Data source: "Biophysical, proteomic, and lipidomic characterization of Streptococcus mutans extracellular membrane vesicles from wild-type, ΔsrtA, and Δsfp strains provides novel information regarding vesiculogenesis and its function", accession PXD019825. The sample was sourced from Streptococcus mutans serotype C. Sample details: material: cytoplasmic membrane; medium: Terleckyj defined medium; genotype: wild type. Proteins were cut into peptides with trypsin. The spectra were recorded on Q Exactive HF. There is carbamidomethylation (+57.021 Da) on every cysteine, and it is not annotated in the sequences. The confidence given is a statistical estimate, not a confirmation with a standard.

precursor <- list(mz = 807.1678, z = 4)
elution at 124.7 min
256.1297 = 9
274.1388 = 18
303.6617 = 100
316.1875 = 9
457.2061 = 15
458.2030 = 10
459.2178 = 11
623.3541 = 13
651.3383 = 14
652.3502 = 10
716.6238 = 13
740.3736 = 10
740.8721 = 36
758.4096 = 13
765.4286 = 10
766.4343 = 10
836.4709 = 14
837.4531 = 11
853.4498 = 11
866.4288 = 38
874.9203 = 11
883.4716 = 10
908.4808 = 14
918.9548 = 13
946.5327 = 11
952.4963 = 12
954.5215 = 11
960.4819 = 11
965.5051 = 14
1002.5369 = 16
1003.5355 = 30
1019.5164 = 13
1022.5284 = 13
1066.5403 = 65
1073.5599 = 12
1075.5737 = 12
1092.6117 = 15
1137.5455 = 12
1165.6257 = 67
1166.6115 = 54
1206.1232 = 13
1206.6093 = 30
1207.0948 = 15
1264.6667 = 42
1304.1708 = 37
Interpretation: TLTATMPVYLNALAGEGVHVVTVNEYLATR and a sodium ion in place of a proton (+21.982 Da), position not fixed by the fragments
Probability: 40%
Close rivals: none of these - 60%
Neutral mass: 3224.642 Da
Explained peaks:
mz,ion
623.3541,y5
866.4288,y7
965.5051,y8
1066.5403,y9
1165.6257,y10
1264.6667,y11
918.9548,y17(2+)
1206.1232,y22(2+)
837.4531,y23(3+)
1304.1708,y24(2+)
316.1875,b3
303.6617,y5-NH3(2+)
874.9203,y16-NH3(2+)
960.4819,b9-H2O
1073.5599,b10-H2O
1022.5284,b20-NH3(2+)
256.1297,TAT-H2O internal
274.1388,TAT internal